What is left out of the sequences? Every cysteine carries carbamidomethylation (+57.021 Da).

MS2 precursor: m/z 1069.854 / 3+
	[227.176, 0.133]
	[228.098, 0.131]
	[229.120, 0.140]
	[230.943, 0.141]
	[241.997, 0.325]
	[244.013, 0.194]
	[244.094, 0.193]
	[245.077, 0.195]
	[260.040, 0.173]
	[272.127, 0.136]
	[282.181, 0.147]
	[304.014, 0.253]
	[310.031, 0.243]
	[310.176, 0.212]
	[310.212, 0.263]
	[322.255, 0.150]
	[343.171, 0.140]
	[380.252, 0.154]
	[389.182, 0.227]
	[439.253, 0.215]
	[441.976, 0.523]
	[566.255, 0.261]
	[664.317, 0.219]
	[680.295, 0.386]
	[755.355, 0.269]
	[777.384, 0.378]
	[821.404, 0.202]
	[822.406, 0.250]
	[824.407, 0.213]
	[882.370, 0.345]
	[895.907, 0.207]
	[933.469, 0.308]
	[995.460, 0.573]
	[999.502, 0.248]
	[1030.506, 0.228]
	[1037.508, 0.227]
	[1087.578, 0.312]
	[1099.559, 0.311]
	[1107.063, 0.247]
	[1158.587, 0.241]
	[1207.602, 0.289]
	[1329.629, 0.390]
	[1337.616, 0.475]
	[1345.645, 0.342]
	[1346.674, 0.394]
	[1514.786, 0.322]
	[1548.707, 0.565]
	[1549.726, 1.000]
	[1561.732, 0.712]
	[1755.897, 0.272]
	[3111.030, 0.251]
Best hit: FKPLAGTDEASLDSEPLVENVLW[+15.9949]NGNM[+15.9949]TK
Estimated probability: 0.40
Runners-up: another sequence or form [0.60]
Assignments: {"y5": 566.255, "y6": 680.295, "y7": 882.370, "y8": 995.460, "y11": 1337.616, "y13": 1549.726, "b10": 1030.506, "b13": 1345.645, "b15": 1561.732, "b21++": 1107.063, "y18-NH3++": 1037.508, "b11-H2O": 1099.559, "b13-H2O++": 664.317, "internal PLA": 282.181, "internal PLV": 310.212, "internal EPLV": 439.253}

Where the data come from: Sample source (organism): Arabidopsis thaliana. Protease for the digest: trypsin. Note that the data were acquired on Q Exactive with HCD fragmentation.